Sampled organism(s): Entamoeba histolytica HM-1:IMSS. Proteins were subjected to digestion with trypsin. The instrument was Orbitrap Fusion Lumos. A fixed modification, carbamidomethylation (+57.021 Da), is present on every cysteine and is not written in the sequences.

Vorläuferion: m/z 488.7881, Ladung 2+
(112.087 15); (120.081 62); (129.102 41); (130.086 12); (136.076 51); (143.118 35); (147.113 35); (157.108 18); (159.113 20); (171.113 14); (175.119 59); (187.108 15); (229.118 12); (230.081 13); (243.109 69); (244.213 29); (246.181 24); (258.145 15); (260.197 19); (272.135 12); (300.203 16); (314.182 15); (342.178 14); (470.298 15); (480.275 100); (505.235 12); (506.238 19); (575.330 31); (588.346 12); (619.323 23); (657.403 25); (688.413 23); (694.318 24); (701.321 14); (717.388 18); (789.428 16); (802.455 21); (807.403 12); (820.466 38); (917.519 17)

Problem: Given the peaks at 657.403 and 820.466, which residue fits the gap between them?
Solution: The spacing of 163.063 matches tyrosine (Y), whose residue mass is 163.063.

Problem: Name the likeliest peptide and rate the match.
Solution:
* RYAAILNR	0.99

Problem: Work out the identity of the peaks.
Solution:
112.087,immonium R-NH3
136.076,immonium Y
157.108,y1-H2O
175.119,y1
272.135,y2-NH3
480.275,precursor-NH3²⁺
575.330,b5
657.403,y6
688.413,b6
802.455,b7
820.466,y7
Probably mixed in: SVAVIGASDR/2 at m/z 487.77, with b2 187.108, b3 258.145, b5 470.298, y5 505.235, y7 717.388